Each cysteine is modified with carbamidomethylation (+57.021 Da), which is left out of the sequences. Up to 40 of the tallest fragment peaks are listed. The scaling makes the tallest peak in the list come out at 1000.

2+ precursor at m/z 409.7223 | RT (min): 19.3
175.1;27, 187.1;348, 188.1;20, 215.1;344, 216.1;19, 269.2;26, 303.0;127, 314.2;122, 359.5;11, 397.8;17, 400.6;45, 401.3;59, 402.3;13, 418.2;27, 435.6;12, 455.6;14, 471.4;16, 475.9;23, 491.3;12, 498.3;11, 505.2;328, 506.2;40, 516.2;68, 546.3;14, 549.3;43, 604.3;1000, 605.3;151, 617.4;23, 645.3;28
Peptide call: TLVSDQR, 99%
PTMs: none
Precursor error: +0.8 ppm
Share of listed intensity explained: 88%
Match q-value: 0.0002
Residues the ladder does not order: T1-L2
Fragment matches:
175.1 → y_1
187.1 → a_2
215.1 → b_2
303.0 → y_2
314.2 → b_3
400.6 → precursor-H2O^2
418.2 → y_3
505.2 → y_4
506.2 → y_4 13C
516.2 → b_5
604.3 → y_5
605.3 → y_5 13C

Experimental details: Material from Mycobacterium tuberculosis variant bovis BCG was analysed. Sample conditions: strain: BCG; material: membrane vesicles; extract: SDS-PAGE in-gel tryptic digest. The digestion used trypsin. Note that the instrument was LTQ Orbitrap Velos Pro. The fragment scans are low resolution (about ±0.5 m/z).